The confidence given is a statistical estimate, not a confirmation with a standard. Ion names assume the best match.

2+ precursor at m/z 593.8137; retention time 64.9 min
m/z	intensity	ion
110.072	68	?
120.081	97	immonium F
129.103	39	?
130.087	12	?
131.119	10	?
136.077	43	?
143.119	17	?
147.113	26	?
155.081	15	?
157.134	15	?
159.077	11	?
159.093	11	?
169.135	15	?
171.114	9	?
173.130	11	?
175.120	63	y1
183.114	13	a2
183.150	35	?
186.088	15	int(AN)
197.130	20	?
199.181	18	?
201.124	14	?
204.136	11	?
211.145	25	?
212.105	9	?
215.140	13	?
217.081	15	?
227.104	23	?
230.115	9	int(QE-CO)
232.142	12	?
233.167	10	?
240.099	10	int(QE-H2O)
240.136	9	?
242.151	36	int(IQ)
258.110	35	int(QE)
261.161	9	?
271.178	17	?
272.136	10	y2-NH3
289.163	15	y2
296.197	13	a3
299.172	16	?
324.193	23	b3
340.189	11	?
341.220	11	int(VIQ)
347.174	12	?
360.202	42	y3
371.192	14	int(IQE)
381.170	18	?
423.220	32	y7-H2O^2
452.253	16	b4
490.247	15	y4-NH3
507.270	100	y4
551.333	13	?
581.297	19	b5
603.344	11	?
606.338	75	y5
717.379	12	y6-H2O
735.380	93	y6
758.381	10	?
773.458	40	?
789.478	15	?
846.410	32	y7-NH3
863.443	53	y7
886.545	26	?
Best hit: [Gln->pyro-Glu]-QVIQEVFANR, almost certain, 99%
Modifications: cyclisation to pyroglutamate on the N-terminus
Calculated monoisotopic mass: 1185.6142 Da
Precursor mass error: -1.2 ppm
Bonds covered: 7 of 9
Neutral mass: 1185.613 Da

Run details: The digest was prepared with trypsin. For these spectra the fragmentation method was HCD.